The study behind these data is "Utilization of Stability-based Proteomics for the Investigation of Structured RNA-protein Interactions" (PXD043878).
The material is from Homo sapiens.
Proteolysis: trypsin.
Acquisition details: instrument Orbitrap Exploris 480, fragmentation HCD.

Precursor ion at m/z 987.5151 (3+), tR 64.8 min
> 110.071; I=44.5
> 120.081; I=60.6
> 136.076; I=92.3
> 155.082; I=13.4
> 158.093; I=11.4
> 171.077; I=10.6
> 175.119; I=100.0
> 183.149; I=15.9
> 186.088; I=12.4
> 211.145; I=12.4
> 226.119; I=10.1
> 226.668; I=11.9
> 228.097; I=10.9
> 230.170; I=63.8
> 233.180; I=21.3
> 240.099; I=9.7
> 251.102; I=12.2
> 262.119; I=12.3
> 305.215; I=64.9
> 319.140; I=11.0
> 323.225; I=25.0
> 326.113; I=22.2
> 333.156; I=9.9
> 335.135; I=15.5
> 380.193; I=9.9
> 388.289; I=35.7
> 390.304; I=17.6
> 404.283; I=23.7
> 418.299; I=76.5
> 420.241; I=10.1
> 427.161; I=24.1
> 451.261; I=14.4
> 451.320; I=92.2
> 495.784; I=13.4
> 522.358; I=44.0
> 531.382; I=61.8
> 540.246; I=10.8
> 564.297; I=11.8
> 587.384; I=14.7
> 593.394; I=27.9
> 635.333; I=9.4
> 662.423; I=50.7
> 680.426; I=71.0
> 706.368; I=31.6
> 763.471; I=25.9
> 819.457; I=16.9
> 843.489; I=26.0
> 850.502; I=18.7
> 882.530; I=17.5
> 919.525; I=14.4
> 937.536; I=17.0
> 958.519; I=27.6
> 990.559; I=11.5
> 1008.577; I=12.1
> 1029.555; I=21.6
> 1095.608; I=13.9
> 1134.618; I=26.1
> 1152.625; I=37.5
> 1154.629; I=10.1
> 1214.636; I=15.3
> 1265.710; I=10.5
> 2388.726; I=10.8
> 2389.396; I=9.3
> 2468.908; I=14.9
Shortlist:
  (+304.21)-IIMTSSASGIYGNFGQAN(+0.98)YSAAK(+304.21) (99%)
Formula: C119[13C]14H208N28[15N]4O41S
Theoretical neutral mass: 2959.5247 Da
Precursor error: -0.4 ppm
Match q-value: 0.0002
Protein match: Peroxisomal multifunctional enzyme type 2 (HSD17B4, P51659)
Protein positions: 146-168
Protein's organism: Homo sapiens
Measured neutral mass: 2959.523 Da
Peak labels:
451.320  y1 +K(+304.21)
522.358  y2 +A
593.394  y3 +A
680.426  y4 +S
843.489  y5 +Y
958.519  y6 +N(+0.98)
1029.555  y7 +A
1214.636  y9 +GQ
418.299  b1 +(+304.21)-I
531.382  b2 +I
662.423  b3 +M
763.471  b4 +T
850.502  b5 +S
937.536  b6 +S
1008.577  b7 +A
1095.608  b8 +S
1152.625  b9 +G
1265.710  b10 +I
919.525  b6-H2O
990.559  b7-H2O
1134.618  b9-H2O
390.304  a1
158.093  int(GQ-CO)
186.088  int(GQ)
251.102  int(YS)
262.119  int(NF)
319.140  int(GNF)
333.156  int(FGQ)
335.135  int(YGN)
120.081  imm(F)
136.076  imm(Y)
305.215  cleaved tag